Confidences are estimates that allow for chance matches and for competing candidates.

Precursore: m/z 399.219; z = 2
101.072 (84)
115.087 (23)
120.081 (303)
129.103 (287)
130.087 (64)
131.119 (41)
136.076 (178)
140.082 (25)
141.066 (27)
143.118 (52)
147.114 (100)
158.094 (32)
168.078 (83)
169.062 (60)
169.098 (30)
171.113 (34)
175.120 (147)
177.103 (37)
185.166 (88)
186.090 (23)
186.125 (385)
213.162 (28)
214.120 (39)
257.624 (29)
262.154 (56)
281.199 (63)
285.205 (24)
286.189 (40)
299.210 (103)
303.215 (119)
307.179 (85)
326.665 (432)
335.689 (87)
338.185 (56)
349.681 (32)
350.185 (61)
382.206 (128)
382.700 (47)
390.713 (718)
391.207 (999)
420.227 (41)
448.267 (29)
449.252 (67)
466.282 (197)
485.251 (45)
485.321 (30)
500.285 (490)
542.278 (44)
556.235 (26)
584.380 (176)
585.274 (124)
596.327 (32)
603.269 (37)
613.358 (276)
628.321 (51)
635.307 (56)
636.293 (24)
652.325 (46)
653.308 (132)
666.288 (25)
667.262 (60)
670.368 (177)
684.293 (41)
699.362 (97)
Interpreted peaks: 158.094 is y1-NH3, 175.120 is y1, 185.166 is a2, 213.162 is b2, 257.624 is y4++, 262.154 is y2, 349.681 is y6++, 390.713 is precursor-NH3++, 585.274 is y5
Peptide call: VIAHDSR (65%)
Neutral mass: 796.423 Da

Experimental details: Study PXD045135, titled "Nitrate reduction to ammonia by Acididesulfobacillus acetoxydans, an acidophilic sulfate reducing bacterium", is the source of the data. The biological source of the sample is Acididesulfobacillus acetoxydans. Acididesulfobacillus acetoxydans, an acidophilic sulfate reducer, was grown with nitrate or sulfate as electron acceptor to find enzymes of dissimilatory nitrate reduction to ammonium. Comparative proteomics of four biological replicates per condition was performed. Sample details: strain: DSM 29876; material: cells; medium: anoxic basal medium with glycerol and yeast extract; time: mid-exponential phase; treatment: nitrate as electron acceptor (20 mM nitrate). Proteolytic enzyme: trypsin. The mass spectrometer used was Orbitrap Exploris 480, with HCD as the fragmentation method.